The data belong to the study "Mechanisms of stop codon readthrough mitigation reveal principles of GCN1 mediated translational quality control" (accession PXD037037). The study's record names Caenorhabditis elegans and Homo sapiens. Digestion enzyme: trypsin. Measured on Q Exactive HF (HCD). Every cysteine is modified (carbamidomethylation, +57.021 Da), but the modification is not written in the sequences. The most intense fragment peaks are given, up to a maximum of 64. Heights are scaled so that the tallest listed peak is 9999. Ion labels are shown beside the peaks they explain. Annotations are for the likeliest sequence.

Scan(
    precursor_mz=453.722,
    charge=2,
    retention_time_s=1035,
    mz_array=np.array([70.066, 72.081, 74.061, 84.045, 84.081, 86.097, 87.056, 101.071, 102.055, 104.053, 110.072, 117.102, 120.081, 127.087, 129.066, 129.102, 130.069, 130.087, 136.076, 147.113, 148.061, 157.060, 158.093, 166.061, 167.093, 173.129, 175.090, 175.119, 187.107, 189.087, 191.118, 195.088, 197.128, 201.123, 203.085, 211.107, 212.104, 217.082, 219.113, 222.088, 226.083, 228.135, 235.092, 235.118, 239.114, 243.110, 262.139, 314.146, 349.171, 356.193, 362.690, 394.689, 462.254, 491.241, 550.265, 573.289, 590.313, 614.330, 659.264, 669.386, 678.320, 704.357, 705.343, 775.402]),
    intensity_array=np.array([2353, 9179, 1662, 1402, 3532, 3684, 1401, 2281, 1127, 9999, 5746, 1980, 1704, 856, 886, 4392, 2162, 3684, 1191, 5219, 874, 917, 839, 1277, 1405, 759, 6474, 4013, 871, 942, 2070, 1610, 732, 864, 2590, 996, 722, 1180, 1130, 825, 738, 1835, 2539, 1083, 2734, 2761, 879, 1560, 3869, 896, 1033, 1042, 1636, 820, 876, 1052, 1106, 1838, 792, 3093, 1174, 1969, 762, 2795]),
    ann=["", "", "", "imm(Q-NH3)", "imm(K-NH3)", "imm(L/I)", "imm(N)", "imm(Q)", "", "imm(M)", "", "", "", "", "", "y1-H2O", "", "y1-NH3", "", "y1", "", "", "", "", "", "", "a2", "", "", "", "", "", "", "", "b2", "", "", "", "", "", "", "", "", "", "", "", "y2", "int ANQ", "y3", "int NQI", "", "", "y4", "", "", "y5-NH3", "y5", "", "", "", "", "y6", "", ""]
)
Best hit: MANQISDK
Confidence: confident
Explained intensity: 43%
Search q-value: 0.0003
Taxon: Caenorhabditis elegans
Observed mass: 905.429 Da
Order taken from the database: M1-A2